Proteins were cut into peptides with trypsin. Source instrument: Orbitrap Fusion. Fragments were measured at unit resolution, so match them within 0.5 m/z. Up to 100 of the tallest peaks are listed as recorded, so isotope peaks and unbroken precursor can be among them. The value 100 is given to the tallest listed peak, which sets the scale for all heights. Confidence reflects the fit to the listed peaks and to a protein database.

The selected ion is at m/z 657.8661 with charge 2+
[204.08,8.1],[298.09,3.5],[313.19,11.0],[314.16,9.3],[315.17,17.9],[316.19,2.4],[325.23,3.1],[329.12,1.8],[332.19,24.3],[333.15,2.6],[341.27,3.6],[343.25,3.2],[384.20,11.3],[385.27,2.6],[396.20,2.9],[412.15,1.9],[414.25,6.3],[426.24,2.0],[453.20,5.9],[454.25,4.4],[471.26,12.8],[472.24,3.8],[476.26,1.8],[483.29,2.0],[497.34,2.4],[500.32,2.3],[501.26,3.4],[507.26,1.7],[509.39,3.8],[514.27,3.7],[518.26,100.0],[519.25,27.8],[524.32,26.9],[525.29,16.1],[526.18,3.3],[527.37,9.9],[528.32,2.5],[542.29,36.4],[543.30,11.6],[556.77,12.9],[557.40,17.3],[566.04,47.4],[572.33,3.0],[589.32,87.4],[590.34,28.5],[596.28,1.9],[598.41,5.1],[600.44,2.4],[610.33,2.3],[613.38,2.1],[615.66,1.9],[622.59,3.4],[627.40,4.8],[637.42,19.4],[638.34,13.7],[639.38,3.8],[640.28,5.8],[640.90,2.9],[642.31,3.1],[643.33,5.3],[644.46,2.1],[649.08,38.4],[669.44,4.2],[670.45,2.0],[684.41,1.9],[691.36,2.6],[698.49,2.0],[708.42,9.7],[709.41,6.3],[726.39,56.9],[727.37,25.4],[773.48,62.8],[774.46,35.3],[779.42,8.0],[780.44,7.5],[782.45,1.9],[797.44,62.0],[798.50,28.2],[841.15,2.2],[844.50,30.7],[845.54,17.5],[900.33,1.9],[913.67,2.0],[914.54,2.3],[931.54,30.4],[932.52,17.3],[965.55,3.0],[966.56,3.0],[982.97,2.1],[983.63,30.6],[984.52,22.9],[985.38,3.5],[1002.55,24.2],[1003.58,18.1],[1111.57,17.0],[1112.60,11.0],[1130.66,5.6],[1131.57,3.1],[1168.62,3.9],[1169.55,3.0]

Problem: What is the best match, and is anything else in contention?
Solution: ALQASAIAAWQGK 99%

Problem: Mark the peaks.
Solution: {"204.08": "y2", "313.19": "b3", "315.17": "y3-17", "332.19": "y3", "384.20": "b4", "385.27": "b4 M+1", "453.20": "b5-18", "471.26": "b5", "472.24": "b5 M+1", "500.32": "y4-18", "501.26": "y4-17", "514.27": "a6", "518.26": "y4", "519.25": "y4 M+1", "524.32": "b6-18", "542.29": "b6", "543.30": "b6 M+1", "556.77": "y11-18^2", "566.04": "y11^2", "572.33": "y5-17", "589.32": "y5", "590.34": "y5 M+1", "627.40": "a7", "637.42": "b7-18", "642.31": "y6-18", "643.33": "y6-17", "644.46": "y6-17 M+1", "649.08": "prec-18^2", "708.42": "b8-18", "726.39": "b8", "727.37": "b8 M+1", "773.48": "y7", "774.46": "y7 M+1", "779.42": "b9-18", "797.44": "b9", "798.50": "b9 M+1", "844.50": "y8", "845.54": "y8 M+1", "914.54": "y9-17", "931.54": "y9", "932.52": "y9 M+1", "965.55": "b10-18", "966.56": "b10-17", "983.63": "b10", "1002.55": "y10", "1003.58": "y10 M+1", "1111.57": "b11", "1130.66": "y11", "1131.57": "y11 M+1", "1168.62": "b12", "1169.55": "b12 M+1"}

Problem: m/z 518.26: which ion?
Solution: Assignment for m/z 518.26: y4, i.e. the last 4 residues (WQGK), charge 1+.